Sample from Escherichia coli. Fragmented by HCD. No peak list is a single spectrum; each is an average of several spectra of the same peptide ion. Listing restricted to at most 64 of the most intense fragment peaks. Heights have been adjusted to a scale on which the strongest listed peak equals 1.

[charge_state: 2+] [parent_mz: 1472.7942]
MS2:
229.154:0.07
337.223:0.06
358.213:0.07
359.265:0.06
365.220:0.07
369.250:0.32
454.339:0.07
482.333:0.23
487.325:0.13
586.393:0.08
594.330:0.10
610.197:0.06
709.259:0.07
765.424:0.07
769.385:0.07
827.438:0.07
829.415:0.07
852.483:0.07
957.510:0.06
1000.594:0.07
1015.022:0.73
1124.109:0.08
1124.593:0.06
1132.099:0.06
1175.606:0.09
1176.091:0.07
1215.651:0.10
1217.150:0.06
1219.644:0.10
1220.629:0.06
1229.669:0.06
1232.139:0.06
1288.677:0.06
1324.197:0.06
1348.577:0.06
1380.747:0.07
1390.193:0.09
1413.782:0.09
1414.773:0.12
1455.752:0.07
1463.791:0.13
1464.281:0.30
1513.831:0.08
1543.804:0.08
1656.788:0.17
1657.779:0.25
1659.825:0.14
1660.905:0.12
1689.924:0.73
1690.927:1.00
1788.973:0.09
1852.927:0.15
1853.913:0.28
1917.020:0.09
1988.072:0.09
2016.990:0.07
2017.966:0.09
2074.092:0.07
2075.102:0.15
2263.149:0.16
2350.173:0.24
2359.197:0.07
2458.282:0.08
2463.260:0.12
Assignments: y3+ at 359.265, y5+ at 487.325, y6+ at 586.393, y9+ at 1000.594, y13+ at 1414.773, y14+ at 1513.831, y15+ at 1660.905, y16+ at 1788.973, y17+ at 1917.020, y18+ at 1988.072, y19+ at 2075.102, y21+ at 2263.149, y21++ at 1132.099, y22+ at 2350.173, y22++ at 1175.606, y23+ at 2463.260, y23++ at 1232.139, y24++ at 1288.677, y25++ at 1324.197, y26++ at 1380.747, b4+ at 369.250, b5+ at 482.333, b22+ at 2359.197, b23+ at 2458.282, b23++ at 1229.669, y2-NH3+ at 229.154, y8-NH3+ at 827.438, b9-H2O+ at 852.483, b14-H2O+ at 1413.782, b23-H2O++ at 1220.629, a5+ at 454.339, parent-H2O++ at 1463.791, parent-NH3++ at 1464.281, y22++ 13C at 1176.091
Likeliest peptide: LALAILSGMSAQQFVN[+0.9840]AVEREEVGALVK
Match probability: 99%
Chemical formula: C130H218N34O41S
Theoretical neutral mass: 2943.5739 Da
Protein match: Holliday junction branch migration complex subunit RuvA (ruvA, P0A809)
Protein positions: 85-112
Taxon: Escherichia coli
Residues whose order the peaks leave open: L1-A2, G8-M9, N16-E19, R20-E22, G24-A25, L26-K28